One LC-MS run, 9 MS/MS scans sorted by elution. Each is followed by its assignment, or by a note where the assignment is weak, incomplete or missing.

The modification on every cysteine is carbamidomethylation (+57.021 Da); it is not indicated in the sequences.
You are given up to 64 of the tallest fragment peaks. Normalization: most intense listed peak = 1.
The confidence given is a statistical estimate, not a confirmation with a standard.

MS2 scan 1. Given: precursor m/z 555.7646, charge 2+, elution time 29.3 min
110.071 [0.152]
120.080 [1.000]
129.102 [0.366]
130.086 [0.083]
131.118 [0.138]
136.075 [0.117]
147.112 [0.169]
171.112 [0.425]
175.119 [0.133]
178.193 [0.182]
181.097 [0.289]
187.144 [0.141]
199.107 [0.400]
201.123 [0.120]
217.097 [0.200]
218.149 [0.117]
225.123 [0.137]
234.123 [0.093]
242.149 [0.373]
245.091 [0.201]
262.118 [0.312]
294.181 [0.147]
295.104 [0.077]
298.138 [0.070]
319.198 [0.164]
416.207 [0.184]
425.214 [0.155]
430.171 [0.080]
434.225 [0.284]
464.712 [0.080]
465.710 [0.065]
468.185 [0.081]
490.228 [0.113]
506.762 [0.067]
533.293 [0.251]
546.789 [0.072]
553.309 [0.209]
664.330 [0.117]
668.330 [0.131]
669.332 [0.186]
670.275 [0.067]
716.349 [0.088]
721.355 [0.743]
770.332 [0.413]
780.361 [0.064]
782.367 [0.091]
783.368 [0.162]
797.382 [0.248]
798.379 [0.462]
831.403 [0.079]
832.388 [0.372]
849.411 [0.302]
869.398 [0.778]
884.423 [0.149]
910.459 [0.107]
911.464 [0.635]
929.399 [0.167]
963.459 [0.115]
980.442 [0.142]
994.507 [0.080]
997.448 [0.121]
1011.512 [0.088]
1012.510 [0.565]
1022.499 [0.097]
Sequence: FNQGMVDTAK (confidence 0.99)
PTMs: none
Elemental formula: C47H75N13O16S
Precursor error: -2.6 ppm
Residues whose order the peaks leave open: none
Marked peaks: imm. F = 120.08 | y7 = 721.36 | y8-NH3 = 832.39 | y1-H2O = 129.10 | b2 = 262.12 | y8 = 849.41 | y4 = 434.23 | y5 = 533.29 | b2-NH3 = 245.09 | y4-H2O = 416.21 | y1 = 147.11 | y3 = 319.20 | y8^2 = 425.21 | y2-NH3 = 201.12 | y2 = 218.15 | y6 = 664.33 | y9 = 963.46 | a2 = 234.12 | y1-NH3 = 130.09 | b4-NH3 = 430.17 | y8-H2O = 831.40

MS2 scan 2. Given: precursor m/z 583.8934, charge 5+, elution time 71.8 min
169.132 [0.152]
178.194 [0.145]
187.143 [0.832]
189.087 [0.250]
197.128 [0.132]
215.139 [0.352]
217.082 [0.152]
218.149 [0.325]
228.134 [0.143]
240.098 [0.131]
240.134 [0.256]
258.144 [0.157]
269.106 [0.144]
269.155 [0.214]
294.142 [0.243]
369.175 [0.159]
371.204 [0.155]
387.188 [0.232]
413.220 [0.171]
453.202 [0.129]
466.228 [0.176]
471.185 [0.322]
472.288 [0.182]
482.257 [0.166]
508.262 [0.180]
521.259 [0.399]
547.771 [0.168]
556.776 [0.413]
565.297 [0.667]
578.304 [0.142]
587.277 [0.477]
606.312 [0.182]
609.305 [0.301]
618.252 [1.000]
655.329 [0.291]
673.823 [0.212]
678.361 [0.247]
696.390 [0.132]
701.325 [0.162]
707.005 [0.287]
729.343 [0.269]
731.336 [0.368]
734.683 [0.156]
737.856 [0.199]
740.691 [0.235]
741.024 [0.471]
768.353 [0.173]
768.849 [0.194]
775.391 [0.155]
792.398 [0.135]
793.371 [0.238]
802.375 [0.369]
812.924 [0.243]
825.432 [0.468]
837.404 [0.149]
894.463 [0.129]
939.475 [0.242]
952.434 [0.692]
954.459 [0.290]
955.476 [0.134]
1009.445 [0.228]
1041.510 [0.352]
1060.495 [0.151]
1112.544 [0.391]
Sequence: EKEPVLTSEDYGKDLVASEGLFHSHK (confidence 0.99)
PTMs: none
Elemental formula: C129H199N33O44
Precursor error: -1.5 ppm
Residues whose order the peaks leave open: E1-K2, P4-L6, S8-D10, G12-L15, S18-E19, G20-L21, S24-K26
Marked peaks: b5-H2O = 565.30 | y20^3 isotope = 741.02 | y7 = 825.43 | y10^2 = 556.78 | y9^2 = 521.26 | y10 = 1112.54 | y9 = 1041.51 | y5 = 655.33 | y19^3 = 707.01 | b2-H2O = 240.13 | y15^2 = 812.92 | y20^3 = 740.69 | b3 = 387.19 | y11^2 = 606.31 | y4 = 508.26 | b4-H2O = 466.23 | y7^2 = 413.22 | y10-H2O^2 = 547.77 | b3-H2O = 369.18 | b2 = 258.14 | y3 = 371.20 | b6 = 696.39 | y16^2 = 894.46

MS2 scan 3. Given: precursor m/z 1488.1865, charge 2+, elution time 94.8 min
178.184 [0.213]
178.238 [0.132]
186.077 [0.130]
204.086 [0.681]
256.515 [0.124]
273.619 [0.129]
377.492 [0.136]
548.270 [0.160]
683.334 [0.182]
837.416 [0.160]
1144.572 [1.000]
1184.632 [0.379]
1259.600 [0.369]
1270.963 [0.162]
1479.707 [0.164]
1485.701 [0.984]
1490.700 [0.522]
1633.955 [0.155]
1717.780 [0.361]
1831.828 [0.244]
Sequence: no confident match

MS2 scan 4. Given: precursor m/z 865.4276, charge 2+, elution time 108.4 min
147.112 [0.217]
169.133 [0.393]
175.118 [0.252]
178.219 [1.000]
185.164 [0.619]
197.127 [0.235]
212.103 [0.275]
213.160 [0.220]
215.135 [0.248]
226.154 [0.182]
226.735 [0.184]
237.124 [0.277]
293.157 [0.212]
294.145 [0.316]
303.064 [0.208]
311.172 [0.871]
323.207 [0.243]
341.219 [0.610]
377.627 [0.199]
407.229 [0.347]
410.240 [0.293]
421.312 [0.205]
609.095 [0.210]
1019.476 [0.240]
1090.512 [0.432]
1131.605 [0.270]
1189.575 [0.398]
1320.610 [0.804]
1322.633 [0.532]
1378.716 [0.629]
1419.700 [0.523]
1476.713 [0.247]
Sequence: NPVVMVDEIMSSSPPK (confidence 0.90)
PTMs: none
Elemental formula: C74H124N18O25S2
Precursor error: -1.2 ppm
Residues whose order the peaks leave open: N1-P2, D7-S13
Marked peaks: b3 = 311.17 | y12 = 1320.61 | y3 = 341.22 | y13 = 1419.70 | y10 = 1090.51 | y11 = 1189.58 | internal-PV-CO = 169.13 | b3-NH3 = 294.15 | b4 = 410.24 | b2 = 212.10 | y3-H2O = 323.21 | internal-PV = 197.13 | y1 = 147.11 | b3-H2O = 293.16 | y2-H2O = 226.15

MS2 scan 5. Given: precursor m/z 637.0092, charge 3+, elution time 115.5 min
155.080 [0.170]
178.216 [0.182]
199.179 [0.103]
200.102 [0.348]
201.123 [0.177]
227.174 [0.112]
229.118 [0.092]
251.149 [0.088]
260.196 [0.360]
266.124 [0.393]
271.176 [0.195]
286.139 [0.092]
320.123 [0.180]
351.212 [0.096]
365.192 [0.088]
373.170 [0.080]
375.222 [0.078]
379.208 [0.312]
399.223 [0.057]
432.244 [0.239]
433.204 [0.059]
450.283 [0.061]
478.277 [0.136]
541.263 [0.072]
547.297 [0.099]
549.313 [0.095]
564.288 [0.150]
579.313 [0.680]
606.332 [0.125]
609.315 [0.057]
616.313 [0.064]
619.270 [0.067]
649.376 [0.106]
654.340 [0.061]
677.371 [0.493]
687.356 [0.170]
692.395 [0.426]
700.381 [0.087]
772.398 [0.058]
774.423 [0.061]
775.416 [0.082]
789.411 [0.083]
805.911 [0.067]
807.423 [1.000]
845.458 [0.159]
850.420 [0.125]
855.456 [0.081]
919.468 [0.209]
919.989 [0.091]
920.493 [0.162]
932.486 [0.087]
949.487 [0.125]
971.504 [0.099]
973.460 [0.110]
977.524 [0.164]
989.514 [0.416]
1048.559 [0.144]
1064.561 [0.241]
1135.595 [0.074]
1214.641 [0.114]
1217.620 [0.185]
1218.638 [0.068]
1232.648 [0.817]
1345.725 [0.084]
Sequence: AGAVGAHLPASGLDIFGDLK (confidence 0.99)
PTMs: none
Elemental formula: C86H137N23O26
Precursor error: -2.5 ppm
Residues whose order the peaks leave open: A1-A3, V4-H7, L19-K20
Marked peaks: y7 = 807.42 | y12 = 1232.65 | y5 = 579.31 | b8 = 677.37 | y6 = 692.40 | b12 = 989.51 | internal-GAH = 266.12 | y2 = 260.20 | b3 = 200.10 | internal-GAHL = 379.21 | y10 = 1064.56 | y4 = 432.24 | b14 = 1217.62 | internal-FGD = 320.12 | internal-LD-CO = 201.12 | y9 = 977.52 | b10 = 845.46 | b7 = 564.29 | y12-H2O = 1214.64 | a8 = 649.38 | b12-H2O = 971.50 | internal-LD = 229.12 | internal-GLD = 286.14 | internal-HL = 251.15 | internal-VGAH = 365.19 | b11 = 932.49 | y13 = 1345.73 | y7-H2O = 789.41 | y17^2 = 855.46 | internal-SGLD = 373.17 | y3 = 375.22 | y11 = 1135.60 | internal-PASGLD = 541.26 | b9 = 774.42 | internal-DIFG = 433.20 | internal-GLDI = 399.22 | b14^2 = 609.32
Looks chimeric with: LLVVYPWTQR, charge 2, m/z 637.86; its peaks: b2 = 227.17 | y5 = 687.36 | y6 = 850.42 | y7 = 949.49 | y8 = 1048.56

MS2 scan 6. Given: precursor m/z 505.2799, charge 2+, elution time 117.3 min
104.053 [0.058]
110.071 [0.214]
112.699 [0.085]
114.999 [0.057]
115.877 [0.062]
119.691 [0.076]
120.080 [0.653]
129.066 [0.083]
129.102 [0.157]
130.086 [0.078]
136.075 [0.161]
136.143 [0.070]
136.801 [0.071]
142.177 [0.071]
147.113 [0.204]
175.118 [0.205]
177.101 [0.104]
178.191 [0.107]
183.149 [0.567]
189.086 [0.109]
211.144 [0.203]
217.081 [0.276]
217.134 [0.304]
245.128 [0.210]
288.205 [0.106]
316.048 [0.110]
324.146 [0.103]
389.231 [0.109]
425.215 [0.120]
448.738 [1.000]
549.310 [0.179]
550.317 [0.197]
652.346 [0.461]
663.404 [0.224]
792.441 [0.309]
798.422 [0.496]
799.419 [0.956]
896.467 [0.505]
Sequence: LPFINFMK (confidence 0.99)
PTMs: none
Elemental formula: C50H76N10O10S
Precursor error: -1.4 ppm
Residues whose order the peaks leave open: I4-M7
Marked peaks: y7^2 = 448.74 | y6 = 799.42 | imm. F = 120.08 | a2 = 183.15 | y7 = 896.47 | y5 = 652.35 | internal-PF-CO = 217.13 | internal-PF = 245.13 | y1 = 147.11 | b2 = 211.14 | y1-H2O = 129.10 | y1-NH3 = 130.09 | imm. M = 104.05

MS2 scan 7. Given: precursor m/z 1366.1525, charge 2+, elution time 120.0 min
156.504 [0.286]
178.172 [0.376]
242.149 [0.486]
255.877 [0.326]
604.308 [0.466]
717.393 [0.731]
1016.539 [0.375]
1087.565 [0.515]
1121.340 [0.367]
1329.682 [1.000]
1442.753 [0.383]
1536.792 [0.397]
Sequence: LQMEAGLCEEQLNQADALLQSDVR (confidence 0.90)
PTMs: only the fixed ones
Elemental formula: C112H187N33O42S2
Precursor error: -1.8 ppm
Residues whose order the peaks leave open: L1-Q2, M3-Q11, N13-Q14, D16-L18, Q20-R24
Marked peaks: y12 = 1329.68 | y6 = 717.39 | y10 = 1087.57 | b2 = 242.15 | y5 = 604.31 | y13 = 1442.75 | y9 = 1016.54

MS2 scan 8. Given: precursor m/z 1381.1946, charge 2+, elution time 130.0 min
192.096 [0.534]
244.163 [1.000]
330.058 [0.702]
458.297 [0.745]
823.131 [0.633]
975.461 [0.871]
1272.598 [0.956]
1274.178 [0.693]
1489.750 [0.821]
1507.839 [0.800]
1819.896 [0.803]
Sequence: SQQGWLEIDKSPEGQFTQLMTLPK (confidence 0.60)
Marked peaks: y2 = 244.16 | b11 = 1272.60 | y13 = 1489.75 | y16 = 1819.90 | y4 = 458.30

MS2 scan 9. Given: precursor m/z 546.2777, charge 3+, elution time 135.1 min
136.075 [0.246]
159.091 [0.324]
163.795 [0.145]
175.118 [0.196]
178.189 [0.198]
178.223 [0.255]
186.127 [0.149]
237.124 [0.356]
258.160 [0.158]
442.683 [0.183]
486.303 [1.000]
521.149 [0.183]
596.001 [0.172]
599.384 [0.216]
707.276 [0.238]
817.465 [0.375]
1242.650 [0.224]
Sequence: TCNMTVLSMLPTLR (confidence 0.90)
PTMs: only the fixed ones
Elemental formula: C68H121N19O21S3
Precursor error: -2.1 ppm
Residues whose order the peaks leave open: T1-V6, S8-M9, P11-L13
Marked peaks: y4 = 486.30 | y7 = 817.47 | b6 = 707.28 | y5 = 599.38 | y1 = 175.12

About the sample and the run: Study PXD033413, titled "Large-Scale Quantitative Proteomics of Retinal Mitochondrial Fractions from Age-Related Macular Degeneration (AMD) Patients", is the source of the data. Organism: Homo sapiens. The sample: material: retinal pigment epithelium, organelle-enriched fraction; clinical group: early AMD (Minnesota Grading System stage 2). Digested with trypsin. What were the spectra measured on? Orbitrap Fusion Lumos.